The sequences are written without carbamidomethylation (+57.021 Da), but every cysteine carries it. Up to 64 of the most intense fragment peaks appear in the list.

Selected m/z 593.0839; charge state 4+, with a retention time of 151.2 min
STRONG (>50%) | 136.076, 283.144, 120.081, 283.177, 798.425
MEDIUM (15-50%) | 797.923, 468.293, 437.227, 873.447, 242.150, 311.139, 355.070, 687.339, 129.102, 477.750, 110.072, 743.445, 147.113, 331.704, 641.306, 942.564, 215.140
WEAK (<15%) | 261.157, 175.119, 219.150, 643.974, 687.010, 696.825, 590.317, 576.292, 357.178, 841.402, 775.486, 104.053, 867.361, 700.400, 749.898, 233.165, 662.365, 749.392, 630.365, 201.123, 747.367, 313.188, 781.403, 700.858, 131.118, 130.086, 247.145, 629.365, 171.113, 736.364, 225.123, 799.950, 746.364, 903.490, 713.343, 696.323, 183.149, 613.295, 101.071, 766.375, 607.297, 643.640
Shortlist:
#1 TRPLPPLPPRLECAAAGPQSLK (probable)
Modified residues: only the fixed ones
Chemical formula: C105H177N31O29S
Theoretical neutral mass: 2368.3049 Da
Protein: Fibronectin type III domain-containing protein 3B (FNDC3B, Q53EP0)
Residues: 954-975
Organism: Homo sapiens
Observed mass: 2368.306 Da
Stretches of unproven order: T1-L4, P9-A14, G17-L21
Identified fragments: 147.11 [y1]; 629.37 [y6]; 700.40 [y7]; 749.39 [y14 2+]; 797.92 [y15 2+]; 468.29 [b4]; 283.18 [b5 2+]; 331.70 [b6 2+]; 775.49 [b7]; 799.95 [b14 2+]; 129.10 [y1-H2O]; 130.09 [y1-NH3]; 101.07 [Imm-Q]; 749.90 [y14 2+ isotope]; 798.43 [y15 2+ isotope]

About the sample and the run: organism=Homo sapiens. Recorded for this sample: material: cell line; strain: A2780. Digested with trypsin. Method used for fragmentation: HCD.